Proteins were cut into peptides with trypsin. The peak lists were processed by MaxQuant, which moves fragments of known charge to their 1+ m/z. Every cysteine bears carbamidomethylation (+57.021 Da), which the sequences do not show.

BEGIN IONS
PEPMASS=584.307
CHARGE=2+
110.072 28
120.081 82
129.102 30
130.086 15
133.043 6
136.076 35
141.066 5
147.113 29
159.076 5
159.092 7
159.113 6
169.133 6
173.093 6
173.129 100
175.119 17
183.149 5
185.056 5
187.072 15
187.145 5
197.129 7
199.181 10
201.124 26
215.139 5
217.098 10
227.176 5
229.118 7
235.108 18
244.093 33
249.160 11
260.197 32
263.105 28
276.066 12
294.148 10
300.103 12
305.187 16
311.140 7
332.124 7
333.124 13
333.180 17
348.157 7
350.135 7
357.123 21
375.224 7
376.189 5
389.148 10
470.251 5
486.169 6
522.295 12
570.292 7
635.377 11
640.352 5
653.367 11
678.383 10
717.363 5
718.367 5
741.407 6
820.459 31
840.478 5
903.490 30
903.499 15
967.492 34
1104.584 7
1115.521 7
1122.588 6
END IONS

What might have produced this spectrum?
#1 SIM(ox)GQLFDLK 0.99

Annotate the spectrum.
173.129 → a(2)
120.081 → immonium F
967.492 → y(8)
260.197 → y(2)
820.459 → y(7)
129.102 → y(1)-H2O
903.490 → y(8)-CH4SO
147.113 → y(1)
201.124 → b(2)
130.086 → y(1)-NH3
333.124 → int M(ox)GQ
522.295 → y(4)
635.377 → y(5)
375.224 → y(3)
348.157 → b(3)
376.189 → int LFD

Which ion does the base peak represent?
Assignment for m/z 173.129: a(2), i.e. the first 2 residues (SI), charge 1+, minus CO.

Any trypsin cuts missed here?
Missed sites: 0.

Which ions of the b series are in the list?
b2 and b3.

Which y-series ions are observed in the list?
y1, y2, y3, y4, y5, y7 and y8.